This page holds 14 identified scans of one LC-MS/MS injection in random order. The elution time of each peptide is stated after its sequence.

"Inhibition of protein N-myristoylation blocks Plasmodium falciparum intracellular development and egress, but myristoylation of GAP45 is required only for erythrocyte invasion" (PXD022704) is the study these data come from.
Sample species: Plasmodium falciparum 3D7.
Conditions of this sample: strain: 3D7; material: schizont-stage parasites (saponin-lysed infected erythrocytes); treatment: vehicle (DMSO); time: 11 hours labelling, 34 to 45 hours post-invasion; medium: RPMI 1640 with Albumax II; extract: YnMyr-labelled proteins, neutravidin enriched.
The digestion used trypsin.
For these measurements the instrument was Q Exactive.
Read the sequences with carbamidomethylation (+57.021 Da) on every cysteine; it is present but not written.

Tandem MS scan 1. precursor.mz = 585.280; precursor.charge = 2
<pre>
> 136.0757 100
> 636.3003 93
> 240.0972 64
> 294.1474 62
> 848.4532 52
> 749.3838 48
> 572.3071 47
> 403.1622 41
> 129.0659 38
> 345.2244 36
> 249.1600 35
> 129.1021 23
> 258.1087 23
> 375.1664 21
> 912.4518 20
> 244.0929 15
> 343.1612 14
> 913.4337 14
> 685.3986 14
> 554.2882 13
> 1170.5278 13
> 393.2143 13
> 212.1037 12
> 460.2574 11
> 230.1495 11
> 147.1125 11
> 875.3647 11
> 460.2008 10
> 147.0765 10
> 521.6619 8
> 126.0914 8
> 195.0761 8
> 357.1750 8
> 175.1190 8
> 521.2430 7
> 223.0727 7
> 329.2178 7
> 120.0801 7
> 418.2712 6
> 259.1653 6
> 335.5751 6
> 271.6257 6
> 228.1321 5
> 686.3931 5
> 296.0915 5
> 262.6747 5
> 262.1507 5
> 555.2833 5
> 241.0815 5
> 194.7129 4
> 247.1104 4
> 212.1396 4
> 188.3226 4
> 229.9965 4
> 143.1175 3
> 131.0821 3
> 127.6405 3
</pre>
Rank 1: EQYINEVM[Oxidation]K (0.99)
Peak labels:
136.0757 → Imm-Y
636.3003 → y5
240.0972 → b2-H2O
294.1474 → y2
848.4532 → y7-CH4SO
749.3838 → y6
403.1622 → b3-H2O
129.1021 → y1-H2O
258.1087 → b2
912.4518 → y7
244.0929 → NE internal
343.1612 → NEV internal
393.2143 → y3
230.1495 → y2-CH4SO
147.1125 → y1
357.1750 → INE internal
329.2178 → y3-CH4SO
228.1321 → IN internal
241.0815 → b2-NH3
247.1104 → VM[Oxidation] internal
RT: 30.1 min

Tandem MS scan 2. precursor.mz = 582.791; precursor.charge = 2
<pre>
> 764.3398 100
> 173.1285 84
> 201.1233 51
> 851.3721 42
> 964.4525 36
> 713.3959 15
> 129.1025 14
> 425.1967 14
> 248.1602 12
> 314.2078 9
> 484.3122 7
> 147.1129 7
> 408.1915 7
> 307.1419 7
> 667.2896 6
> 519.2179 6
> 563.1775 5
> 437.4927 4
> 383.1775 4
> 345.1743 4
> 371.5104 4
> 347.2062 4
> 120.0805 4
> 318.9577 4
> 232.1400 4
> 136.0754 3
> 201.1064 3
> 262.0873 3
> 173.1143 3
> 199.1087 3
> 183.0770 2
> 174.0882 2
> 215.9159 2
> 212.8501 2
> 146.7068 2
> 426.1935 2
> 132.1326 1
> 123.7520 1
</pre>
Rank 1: SILSPMQTCK (0.99)
Peak labels:
764.3398 → y6
173.1285 → a2
201.1233 → b2
851.3721 → y7
964.4525 → y8
129.1025 → y1-H2O
314.2078 → b3
147.1129 → y1
408.1915 → y3
307.1419 → y2
667.2896 → y5
519.2179 → y4-NH3
262.0873 → TC internal
426.1935 → y7 2+
RT: 39.8 min

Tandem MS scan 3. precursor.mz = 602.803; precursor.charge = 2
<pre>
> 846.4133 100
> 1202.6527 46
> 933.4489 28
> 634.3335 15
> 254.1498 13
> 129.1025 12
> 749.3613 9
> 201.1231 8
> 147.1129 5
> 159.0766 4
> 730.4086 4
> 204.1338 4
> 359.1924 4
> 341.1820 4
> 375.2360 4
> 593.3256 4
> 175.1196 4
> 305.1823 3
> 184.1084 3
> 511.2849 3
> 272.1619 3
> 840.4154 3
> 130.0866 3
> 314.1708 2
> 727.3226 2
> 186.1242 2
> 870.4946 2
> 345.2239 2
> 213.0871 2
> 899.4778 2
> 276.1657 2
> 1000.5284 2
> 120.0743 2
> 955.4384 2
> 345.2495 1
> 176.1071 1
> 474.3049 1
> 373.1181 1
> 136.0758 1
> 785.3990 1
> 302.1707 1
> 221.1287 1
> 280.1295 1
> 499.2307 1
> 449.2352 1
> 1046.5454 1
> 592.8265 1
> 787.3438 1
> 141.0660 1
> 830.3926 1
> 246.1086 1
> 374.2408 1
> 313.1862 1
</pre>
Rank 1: GTLSPDCVVTR (0.99)
Peak labels:
846.4133 → y7
933.4489 → y8
634.3335 → y5
254.1498 → b3-H2O
749.3613 → y6
201.1231 → LS internal
159.0766 → b2
359.1924 → b4
341.1820 → b4-H2O
375.2360 → y3
175.1196 → y1
272.1619 → b3
213.0871 → PD internal
276.1657 → y2
474.3049 → y4
373.1181 → PDC internal
302.1707 → TLS internal
1046.5454 → y9
141.0660 → b2-H2O
RT: 36.6 min

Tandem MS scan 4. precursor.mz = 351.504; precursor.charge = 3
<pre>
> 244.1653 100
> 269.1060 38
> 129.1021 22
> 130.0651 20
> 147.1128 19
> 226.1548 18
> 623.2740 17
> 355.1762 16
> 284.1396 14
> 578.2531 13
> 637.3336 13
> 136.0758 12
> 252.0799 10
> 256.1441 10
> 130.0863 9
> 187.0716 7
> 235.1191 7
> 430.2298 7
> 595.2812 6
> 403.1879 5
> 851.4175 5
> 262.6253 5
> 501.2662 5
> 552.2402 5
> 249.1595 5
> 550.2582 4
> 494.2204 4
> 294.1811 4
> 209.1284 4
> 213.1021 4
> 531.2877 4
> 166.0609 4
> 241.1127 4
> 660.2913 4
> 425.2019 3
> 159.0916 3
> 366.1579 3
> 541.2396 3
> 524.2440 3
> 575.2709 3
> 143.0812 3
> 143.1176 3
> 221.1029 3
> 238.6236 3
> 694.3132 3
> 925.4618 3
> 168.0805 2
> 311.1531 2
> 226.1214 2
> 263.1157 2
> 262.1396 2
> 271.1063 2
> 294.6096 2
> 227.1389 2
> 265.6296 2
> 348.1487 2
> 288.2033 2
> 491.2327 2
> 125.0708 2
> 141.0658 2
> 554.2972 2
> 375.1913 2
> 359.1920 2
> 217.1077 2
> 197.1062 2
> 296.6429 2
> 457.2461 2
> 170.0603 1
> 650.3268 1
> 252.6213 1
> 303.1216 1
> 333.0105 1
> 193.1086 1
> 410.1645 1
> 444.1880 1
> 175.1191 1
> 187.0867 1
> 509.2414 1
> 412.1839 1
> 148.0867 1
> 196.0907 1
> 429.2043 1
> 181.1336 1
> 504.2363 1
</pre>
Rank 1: MHPWAADPK (0.99)
Peak labels:
244.1653 → y2
269.1060 → b2
129.1021 → y1-H2O
147.1128 → y1
226.1548 → y2-H2O
623.2740 → b5
355.1762 → PWA internal
284.1396 → PW internal
256.1441 → PW-CO internal
130.0863 → y1-NH3
187.0716 → AD internal
235.1191 → HP internal
430.2298 → y4
595.2812 → a5
501.2662 → y5
552.2402 → b4
241.1127 → a2
159.0916 → Imm-W
366.1579 → b3
541.2396 → PWAAD internal
524.2440 → a4
143.0812 → AA internal
694.3132 → b6
262.1396 → y7 3+
227.1389 → y2-NH3
348.1487 → b3-H2O
359.1920 → y3
444.1880 → WAAD internal
RT: 23.6 min

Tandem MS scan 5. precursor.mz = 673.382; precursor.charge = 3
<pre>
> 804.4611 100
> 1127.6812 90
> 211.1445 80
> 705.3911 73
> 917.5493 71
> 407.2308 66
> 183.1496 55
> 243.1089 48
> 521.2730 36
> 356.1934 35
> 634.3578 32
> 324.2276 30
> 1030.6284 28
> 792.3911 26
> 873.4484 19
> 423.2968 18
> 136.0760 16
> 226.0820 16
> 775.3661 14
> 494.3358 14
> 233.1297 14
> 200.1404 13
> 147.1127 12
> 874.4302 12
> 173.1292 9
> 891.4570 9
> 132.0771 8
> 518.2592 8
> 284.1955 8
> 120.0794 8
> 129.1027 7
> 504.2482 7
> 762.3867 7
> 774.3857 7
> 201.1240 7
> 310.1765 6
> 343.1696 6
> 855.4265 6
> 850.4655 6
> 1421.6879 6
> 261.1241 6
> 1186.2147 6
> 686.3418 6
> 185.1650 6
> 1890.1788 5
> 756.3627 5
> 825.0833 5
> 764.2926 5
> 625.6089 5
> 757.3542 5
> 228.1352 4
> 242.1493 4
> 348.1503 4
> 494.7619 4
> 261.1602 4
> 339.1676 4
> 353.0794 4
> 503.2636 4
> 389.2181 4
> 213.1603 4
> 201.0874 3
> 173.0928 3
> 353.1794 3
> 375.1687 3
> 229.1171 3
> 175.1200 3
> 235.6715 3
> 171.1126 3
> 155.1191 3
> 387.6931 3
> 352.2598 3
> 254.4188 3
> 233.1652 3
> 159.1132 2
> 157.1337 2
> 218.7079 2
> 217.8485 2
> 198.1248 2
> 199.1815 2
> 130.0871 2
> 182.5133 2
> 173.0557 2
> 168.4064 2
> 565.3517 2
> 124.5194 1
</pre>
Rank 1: NQIYTTAVPLIVAINPYK (0.99)
Peak labels:
804.4611 → y7
1127.6812 → y10
211.1445 → PL internal
705.3911 → y6
917.5493 → y8
407.2308 → y3
183.1496 → PL-CO internal
243.1089 → b2
521.2730 → y4
356.1934 → b3
634.3578 → y5
324.2276 → PLI internal
1030.6284 → y9
792.3911 → b7
873.4484 → b8-H2O
423.2968 → VPLI internal
136.0760 → Imm-Y
226.0820 → b2-NH3
775.3661 → b7-NH3
494.3358 → PLIVA internal
233.1297 → PY-CO internal
200.1404 → IN-CO internal
147.1127 → y1
874.4302 → b8-NH3
891.4570 → b8
284.1955 → IVA internal
129.1027 → y1-H2O
504.2482 → y4-NH3
774.3857 → b7-H2O
310.1765 → y2
261.1241 → PY internal
185.1650 → IV-CO internal
228.1352 → IN internal
242.1493 → QI internal
339.1676 → b3-NH3
503.2636 → y4-H2O
389.2181 → y3-H2O
213.1603 → IV internal
173.0928 → TA internal
375.1687 → NPY internal
171.1126 → AV internal
130.0871 → y1-NH3
RT: 87.6 min

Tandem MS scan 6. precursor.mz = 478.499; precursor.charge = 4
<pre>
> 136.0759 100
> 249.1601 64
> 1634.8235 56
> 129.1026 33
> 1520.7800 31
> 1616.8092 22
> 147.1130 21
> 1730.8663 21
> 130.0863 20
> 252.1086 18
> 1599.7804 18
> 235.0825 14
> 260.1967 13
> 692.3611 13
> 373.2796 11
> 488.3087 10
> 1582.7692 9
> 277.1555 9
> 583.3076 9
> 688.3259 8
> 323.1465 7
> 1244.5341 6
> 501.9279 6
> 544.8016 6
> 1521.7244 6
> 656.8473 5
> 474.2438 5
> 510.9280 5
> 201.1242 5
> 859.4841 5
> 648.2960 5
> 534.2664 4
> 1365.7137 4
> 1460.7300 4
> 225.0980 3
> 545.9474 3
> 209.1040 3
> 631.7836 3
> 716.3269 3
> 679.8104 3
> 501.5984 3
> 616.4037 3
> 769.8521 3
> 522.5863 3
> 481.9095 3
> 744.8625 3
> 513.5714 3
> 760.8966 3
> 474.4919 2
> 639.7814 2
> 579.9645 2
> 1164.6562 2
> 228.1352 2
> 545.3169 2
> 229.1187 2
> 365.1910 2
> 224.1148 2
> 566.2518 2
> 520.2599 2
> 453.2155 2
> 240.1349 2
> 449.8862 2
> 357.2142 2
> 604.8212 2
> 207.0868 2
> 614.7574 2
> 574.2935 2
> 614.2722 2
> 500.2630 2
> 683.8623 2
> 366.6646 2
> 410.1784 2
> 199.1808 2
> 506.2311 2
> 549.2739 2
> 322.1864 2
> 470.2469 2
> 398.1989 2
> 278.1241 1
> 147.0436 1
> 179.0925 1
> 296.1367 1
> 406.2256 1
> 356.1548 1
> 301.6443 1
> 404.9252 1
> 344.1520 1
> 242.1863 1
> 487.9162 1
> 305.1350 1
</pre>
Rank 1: YINHASHTQNEKDILK (0.99)
Peak labels:
136.0759 → Imm-Y
249.1601 → a2
1634.8235 → y14
129.1026 → y1-H2O
1520.7800 → y13
1616.8092 → y14-H2O
147.1130 → y1
1730.8663 → y15-NH3
130.0863 → y1-NH3
252.1086 → NH internal
260.1967 → y2
692.3611 → y12 2+
373.2796 → y3
488.3087 → y4
277.1555 → b2
583.3076 → y15 3+
323.1465 → NHA internal
544.8016 → y9 2+
656.8473 → y11 2+
474.2438 → prec-NH3 4+
201.1242 → DI-CO internal
859.4841 → y7
648.2960 → b11 2+
1365.7137 → y12-H2O
225.0980 → SH internal
209.1040 → HA internal
616.4037 → y5
769.8521 → b13 2+
513.5714 → b13 3+
760.8966 → y13 2+
474.4919 → prec-NH3 4+ 13C
639.7814 → b11-NH3 2+
228.1352 → IN internal
229.1187 → DI internal
365.1910 → INH internal
224.1148 → NH-CO internal
357.2142 → KDI internal
604.8212 → y10-NH3 2+
207.0868 → SH-H2O internal
410.1784 → NHAS internal
278.1241 → HAS-H2O internal
296.1367 → HAS internal
242.1863 → y2-H2O
RT: 17.3 min

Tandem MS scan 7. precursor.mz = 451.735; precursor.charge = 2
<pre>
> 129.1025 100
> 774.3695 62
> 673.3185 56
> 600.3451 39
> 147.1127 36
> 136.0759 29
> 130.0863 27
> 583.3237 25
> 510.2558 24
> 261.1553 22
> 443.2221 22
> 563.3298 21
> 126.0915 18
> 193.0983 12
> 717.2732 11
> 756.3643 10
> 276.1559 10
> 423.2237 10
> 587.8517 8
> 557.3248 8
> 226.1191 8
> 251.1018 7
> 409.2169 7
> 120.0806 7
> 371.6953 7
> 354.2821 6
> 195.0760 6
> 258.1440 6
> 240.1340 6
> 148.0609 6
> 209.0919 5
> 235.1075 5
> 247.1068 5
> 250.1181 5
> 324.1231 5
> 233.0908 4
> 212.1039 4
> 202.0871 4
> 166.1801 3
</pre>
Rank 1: KTYSFEK (0.99)
Peak labels:
129.1025 → y1-H2O
774.3695 → y6
673.3185 → y5
147.1127 → y1
136.0759 → Imm-Y
130.0863 → y1-NH3
510.2558 → y4
443.2221 → prec-NH3 2+
276.1559 → y2
423.2237 → y3
251.1018 → YS internal
120.0806 → Imm-F
258.1440 → y2-H2O
235.1075 → SF internal
233.0908 → YS-H2O internal
RT: 17.1 min

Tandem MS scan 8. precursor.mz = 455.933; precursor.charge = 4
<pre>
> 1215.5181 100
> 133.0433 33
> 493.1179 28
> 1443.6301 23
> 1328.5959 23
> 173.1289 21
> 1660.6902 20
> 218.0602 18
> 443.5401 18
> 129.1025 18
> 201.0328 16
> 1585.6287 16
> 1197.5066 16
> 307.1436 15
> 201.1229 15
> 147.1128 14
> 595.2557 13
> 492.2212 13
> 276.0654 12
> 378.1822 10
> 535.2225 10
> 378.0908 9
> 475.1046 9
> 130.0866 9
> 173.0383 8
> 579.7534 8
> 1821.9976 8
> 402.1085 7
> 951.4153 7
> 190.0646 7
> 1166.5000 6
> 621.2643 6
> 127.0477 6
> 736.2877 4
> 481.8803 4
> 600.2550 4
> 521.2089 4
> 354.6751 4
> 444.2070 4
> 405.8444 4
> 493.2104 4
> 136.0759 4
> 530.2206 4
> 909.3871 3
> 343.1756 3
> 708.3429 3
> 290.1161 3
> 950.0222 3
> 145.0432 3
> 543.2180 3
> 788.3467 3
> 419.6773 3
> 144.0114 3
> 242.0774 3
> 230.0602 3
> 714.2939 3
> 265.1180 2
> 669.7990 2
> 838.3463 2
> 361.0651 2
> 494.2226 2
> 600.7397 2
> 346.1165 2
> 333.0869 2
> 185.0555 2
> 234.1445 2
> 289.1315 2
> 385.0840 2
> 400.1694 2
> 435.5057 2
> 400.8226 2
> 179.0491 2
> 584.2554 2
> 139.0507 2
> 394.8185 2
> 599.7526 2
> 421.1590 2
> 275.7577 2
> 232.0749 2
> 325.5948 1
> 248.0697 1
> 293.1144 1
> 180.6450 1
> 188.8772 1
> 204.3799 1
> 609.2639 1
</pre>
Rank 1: CGCDLGERHDENACK (0.99)
Peak labels:
1215.5181 → y10
133.0433 → a1
493.1179 → b4
1443.6301 → y12
1328.5959 → y11
1660.6902 → y14
218.0602 → b2
443.5401 → y11 3+
129.1025 → y1-H2O
1585.6287 → y13-H2O
1197.5066 → y10-H2O
307.1436 → y2
147.1128 → y1
492.2212 → y4
276.0654 → CD internal
378.1822 → y3
535.2225 → y13 3+
378.0908 → b3
475.1046 → b4-H2O
130.0866 → y1-NH3
579.7534 → y9 2+
190.0646 → a2
621.2643 → y5
736.2877 → y6
481.8803 → y12 3+
405.8444 → y10 3+
343.1756 → GER internal
290.1161 → y2-NH3
543.2180 → b9 2+
600.7397 → b10 2+
346.1165 → NAC internal
333.0869 → GCD internal
289.1315 → y2-H2O
400.8226 → b10 3+
599.7526 → y10-NH3 2+
232.0749 → AC internal
248.0697 → CD-CO internal
RT: 16.0 min

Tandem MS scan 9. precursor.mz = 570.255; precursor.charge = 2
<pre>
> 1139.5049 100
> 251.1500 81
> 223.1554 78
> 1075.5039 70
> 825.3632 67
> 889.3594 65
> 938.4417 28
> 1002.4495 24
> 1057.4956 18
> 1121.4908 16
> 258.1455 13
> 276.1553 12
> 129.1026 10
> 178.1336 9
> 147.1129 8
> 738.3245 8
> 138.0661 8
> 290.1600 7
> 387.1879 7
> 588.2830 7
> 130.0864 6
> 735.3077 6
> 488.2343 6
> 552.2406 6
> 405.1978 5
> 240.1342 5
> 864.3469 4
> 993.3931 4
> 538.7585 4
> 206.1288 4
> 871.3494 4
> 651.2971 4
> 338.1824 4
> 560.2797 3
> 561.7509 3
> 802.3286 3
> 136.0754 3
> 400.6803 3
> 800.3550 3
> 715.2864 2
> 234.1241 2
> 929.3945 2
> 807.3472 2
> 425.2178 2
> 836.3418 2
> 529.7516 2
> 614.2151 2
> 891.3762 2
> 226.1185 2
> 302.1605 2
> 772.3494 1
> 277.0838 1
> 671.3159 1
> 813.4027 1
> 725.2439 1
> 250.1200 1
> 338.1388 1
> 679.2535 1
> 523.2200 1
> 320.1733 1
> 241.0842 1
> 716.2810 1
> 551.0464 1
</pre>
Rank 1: HLSSYM[Oxidation]EEK (0.99)
Peak labels:
1139.5049 → prec
251.1500 → b2
223.1554 → a2
825.3632 → y7-CH4SO
889.3594 → y7
938.4417 → y8-CH4SO
1002.4495 → y8
258.1455 → y2-H2O
276.1553 → y2
129.1026 → y1-H2O
147.1129 → y1
387.1879 → y3-H2O
588.2830 → b5
130.0864 → y1-NH3
735.3077 → b6
488.2343 → y4-CH4SO
552.2406 → y4
405.1978 → y3
864.3469 → b7
993.3931 → b8
871.3494 → y7-H2O
651.2971 → y5-CH4SO
338.1824 → b3
560.2797 → a5
561.7509 → prec-NH3 2+
802.3286 → y6
136.0754 → Imm-Y
800.3550 → b7-CH4SO
715.2864 → y5
929.3945 → b8-CH4SO
425.2178 → b4
277.0838 → M[Oxidation]E internal
671.3159 → b6-CH4SO
320.1733 → b3-H2O
RT: 15.9 min

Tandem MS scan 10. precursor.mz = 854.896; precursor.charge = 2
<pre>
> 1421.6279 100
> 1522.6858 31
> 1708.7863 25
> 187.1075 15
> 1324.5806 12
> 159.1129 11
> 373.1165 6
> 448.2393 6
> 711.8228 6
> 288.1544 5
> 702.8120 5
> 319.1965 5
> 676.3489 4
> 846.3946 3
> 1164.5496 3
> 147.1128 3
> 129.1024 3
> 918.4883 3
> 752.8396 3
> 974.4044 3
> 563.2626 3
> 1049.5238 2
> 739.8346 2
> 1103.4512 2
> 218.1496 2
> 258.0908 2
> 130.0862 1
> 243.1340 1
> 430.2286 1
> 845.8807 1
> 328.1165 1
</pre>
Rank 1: SVTPCDMNKLDETAK (0.99)
Peak labels:
1421.6279 → y12
1522.6858 → y13
1708.7863 → prec
187.1075 → b2
1324.5806 → y11
159.1129 → a2
373.1165 → PCD internal
448.2393 → y4
288.1544 → b3
702.8120 → y12-NH3 2+
319.1965 → y3
676.3489 → y6
1164.5496 → y10
147.1128 → y1
129.1024 → y1-H2O
918.4883 → y8
752.8396 → y13-H2O 2+
563.2626 → y5
1049.5238 → y9
218.1496 → y2
258.0908 → PC internal
130.0862 → y1-NH3
430.2286 → y4-H2O
845.8807 → prec-H2O 2+
RT: 33.3 min

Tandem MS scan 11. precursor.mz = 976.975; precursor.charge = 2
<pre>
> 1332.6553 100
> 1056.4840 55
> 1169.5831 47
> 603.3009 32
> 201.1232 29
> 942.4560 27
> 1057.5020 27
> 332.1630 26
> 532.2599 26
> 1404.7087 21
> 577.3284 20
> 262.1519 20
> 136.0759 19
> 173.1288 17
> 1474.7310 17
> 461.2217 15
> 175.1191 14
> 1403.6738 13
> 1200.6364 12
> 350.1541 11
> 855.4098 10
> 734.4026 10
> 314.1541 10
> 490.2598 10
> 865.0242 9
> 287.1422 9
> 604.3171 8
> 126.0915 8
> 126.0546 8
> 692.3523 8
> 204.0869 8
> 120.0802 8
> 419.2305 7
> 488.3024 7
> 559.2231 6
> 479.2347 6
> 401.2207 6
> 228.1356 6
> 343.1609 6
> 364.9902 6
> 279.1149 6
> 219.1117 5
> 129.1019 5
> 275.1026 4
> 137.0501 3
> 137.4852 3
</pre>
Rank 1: SLMFAAYLNSYDTTLSR (0.99)
Peak labels:
1332.6553 → y11
1056.4840 → y9
1169.5831 → y10
603.3009 → b6-H2O
201.1232 → b2
942.4560 → y8
332.1630 → b3
532.2599 → b5-H2O
577.3284 → y5
262.1519 → y2
136.0759 → Imm-Y
173.1288 → a2
1474.7310 → y13
461.2217 → b4-H2O
175.1191 → y1
1403.6738 → y12
350.1541 → MFA internal
855.4098 → y7
314.1541 → b3-H2O
692.3523 → y6
120.0802 → Imm-F
419.2305 → AAYL internal
479.2347 → b4
228.1356 → LN internal
279.1149 → MF internal
219.1117 → FA internal
RT: 88.0 min

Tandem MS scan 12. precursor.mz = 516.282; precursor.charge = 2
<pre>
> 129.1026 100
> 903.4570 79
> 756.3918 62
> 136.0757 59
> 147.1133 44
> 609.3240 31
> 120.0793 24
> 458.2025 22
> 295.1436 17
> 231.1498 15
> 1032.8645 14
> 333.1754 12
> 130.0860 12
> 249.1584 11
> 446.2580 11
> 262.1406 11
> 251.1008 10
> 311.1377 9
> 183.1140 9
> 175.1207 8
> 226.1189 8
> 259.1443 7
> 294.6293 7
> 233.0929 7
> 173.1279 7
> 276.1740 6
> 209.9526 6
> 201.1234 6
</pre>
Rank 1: KFFYLADK (0.99)
Peak labels:
129.1026 → y1-H2O
903.4570 → y7
756.3918 → y6
136.0757 → Imm-Y
147.1133 → y1
609.3240 → y5
120.0793 → Imm-F
295.1436 → FF internal
333.1754 → y3
130.0860 → y1-NH3
446.2580 → y4
262.1406 → y2
311.1377 → FY internal
259.1443 → b2-NH3
276.1740 → b2
RT: 40.8 min

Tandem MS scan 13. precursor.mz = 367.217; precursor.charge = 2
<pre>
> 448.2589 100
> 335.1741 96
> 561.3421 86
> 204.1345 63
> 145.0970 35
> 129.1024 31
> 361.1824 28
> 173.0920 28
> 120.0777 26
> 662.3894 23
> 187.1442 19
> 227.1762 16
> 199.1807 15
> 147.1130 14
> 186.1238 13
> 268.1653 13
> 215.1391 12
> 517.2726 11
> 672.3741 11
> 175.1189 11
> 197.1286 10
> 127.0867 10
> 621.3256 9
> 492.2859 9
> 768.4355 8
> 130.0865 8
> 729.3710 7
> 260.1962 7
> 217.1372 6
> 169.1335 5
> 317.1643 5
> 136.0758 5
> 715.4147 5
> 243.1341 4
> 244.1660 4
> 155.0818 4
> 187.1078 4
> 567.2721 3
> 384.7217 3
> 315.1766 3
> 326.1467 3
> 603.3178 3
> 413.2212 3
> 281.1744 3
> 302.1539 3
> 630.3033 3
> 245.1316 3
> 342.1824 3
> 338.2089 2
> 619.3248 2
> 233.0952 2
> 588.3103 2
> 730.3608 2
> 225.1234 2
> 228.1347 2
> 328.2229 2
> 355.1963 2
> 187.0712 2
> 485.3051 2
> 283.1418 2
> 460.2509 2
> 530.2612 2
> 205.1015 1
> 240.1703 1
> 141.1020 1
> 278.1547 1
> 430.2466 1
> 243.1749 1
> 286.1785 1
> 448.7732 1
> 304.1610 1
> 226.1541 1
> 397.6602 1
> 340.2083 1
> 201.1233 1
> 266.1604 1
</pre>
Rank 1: ATILMGK (0.99)
Peak labels:
448.2589 → y4
335.1741 → y3
561.3421 → y5
204.1345 → y2
145.0970 → a2
129.1024 → y1-H2O
173.0920 → b2
662.3894 → y6
187.1442 → TI-CO internal
227.1762 → IL internal
199.1807 → IL-CO internal
147.1130 → y1
186.1238 → y2-H2O
268.1653 → b3-H2O
215.1391 → TI internal
197.1286 → TI-H2O internal
130.0865 → y1-NH3
217.1372 → LM-CO internal
317.1643 → y3-H2O
155.0818 → b2-H2O
187.1078 → y2-NH3
281.1744 → y5 2+
302.1539 → LMG internal
245.1316 → LM internal
328.2229 → TIL internal
430.2466 → y4-H2O
286.1785 → b3
RT: 29.8 min

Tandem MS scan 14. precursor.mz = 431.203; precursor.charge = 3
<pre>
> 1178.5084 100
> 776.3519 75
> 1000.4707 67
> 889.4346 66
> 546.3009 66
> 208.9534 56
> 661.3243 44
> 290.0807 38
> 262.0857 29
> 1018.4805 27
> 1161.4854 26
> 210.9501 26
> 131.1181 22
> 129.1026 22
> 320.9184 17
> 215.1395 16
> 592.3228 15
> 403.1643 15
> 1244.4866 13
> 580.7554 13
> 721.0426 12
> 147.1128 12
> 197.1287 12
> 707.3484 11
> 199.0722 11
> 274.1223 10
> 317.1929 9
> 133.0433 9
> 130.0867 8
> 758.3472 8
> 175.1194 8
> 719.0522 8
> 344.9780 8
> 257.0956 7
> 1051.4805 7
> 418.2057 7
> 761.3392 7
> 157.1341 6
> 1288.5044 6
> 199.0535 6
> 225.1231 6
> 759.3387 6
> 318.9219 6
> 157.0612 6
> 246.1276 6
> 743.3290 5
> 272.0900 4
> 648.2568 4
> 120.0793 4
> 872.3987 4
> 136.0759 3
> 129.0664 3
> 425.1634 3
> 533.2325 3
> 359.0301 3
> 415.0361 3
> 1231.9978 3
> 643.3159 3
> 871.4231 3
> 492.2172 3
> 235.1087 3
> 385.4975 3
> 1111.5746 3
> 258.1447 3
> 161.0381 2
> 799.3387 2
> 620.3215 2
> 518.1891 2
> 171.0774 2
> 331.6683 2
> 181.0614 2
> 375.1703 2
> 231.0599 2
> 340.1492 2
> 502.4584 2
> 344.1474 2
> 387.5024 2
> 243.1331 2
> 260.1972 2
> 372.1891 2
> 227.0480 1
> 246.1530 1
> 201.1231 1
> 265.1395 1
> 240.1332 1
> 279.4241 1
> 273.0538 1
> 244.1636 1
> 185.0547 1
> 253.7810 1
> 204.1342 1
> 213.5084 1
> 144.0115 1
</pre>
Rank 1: LCELDDNREK (0.99)
Peak labels:
1178.5084 → y9
776.3519 → y6
1000.4707 → y8-H2O
889.4346 → y7
546.3009 → y4
661.3243 → y5
290.0807 → CE internal
262.0857 → CE-CO internal
1018.4805 → y8
1161.4854 → y9-NH3
129.1026 → y1-H2O
215.1395 → EL-CO internal
403.1643 → b3
580.7554 → y9-H2O 2+
147.1128 → y1
274.1223 → b2
133.0433 → Imm-C(cam)
130.0867 → y1-NH3
758.3472 → y6-H2O
225.1231 → EL-H2O internal
246.1276 → a2
643.3159 → y5-H2O
871.4231 → y7-H2O
258.1447 → y2-H2O
518.1891 → CELD internal
375.1703 → a3
231.0599 → DD internal
344.1474 → LDD internal
243.1331 → EL internal
265.1395 → y4-NH3 2+
RT: 19.0 min